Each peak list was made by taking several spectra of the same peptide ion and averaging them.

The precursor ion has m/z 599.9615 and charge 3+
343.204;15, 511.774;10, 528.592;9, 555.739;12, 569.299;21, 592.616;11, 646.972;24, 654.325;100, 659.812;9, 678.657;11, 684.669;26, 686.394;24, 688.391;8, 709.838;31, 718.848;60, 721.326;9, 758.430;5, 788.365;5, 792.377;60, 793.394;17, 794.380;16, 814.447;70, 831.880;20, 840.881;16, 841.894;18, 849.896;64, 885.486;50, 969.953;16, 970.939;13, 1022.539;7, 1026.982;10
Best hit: VDFEGNGGHAGAVLMPAR (almost certain, 99%)
Modified residues: none
Elemental formula: C77H120N24O24S
Bonds covered: 9 of 17
Order not fixed by the main ion series: G5-G8, G11-A12, V13-M15, P16-R18
Annotation: 343.204 = y3+ | 686.394 = y6+ | 814.447 = y8+ | 885.486 = y9+ | 1022.539 = y10+ | 511.774 = y10++ | 654.325 = y14++ | 718.848 = y15++ | 792.377 = y16++ | 528.592 = y16+++ | 849.896 = y17++ | 709.838 = y15-H2O++ | 840.881 = y17-H2O++

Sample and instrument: Sample from Zea mays. Spectra were acquired by CID fragmentation.